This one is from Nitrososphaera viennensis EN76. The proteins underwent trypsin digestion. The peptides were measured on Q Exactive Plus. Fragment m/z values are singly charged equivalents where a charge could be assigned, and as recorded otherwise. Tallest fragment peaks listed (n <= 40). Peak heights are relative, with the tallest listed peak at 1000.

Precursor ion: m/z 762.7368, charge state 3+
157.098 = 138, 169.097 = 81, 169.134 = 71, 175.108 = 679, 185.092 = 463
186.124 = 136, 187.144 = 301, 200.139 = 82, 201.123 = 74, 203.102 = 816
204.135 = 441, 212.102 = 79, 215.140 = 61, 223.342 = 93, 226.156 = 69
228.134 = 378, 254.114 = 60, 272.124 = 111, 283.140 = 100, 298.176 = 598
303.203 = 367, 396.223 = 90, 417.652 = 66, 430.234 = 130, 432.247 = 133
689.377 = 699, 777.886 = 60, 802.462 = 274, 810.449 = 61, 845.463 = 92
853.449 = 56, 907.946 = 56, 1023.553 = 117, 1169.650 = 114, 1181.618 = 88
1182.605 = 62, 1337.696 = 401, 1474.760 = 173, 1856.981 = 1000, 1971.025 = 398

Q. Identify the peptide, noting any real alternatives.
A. TTINPAITHGVSEYLGSLEVGK
Match confidence: very high
Other possibilities: none close

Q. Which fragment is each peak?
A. 204.14: y2 | 303.20: y3 | 432.25: y4 | 689.38: y7 | 802.46: y8 | 1181.62: y11 | 1337.70: y13 | 1474.76: y14 | 1856.98: y18 | 1971.03: y19 | 203.10: b2 | 430.23: b4 | 186.12: y2-H2O | 185.09: b2-H2O | 298.18: b3-H2O | 175.11: a2 | 157.10: int GV | 169.10: int PA | 187.14: int TI-CO | 200.14: int IN-CO | 201.12: int SL | 212.10: int NP | 215.14: int TI | 228.13: int IN | 283.14: int NPA | 396.22: int INPA

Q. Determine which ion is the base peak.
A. For m/z 1856.981, the assignment is y18: the last 18 residues (PAITHGVSEYLGSLEVGK), charge 1+.

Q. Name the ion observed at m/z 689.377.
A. The peak at m/z 689.377 is y7: the last 7 residues (GSLEVGK), charge 1+.

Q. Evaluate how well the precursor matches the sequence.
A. Taking 762.7374 as the calculated m/z, the error equals -0.8 ppm.

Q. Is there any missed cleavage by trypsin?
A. Zero.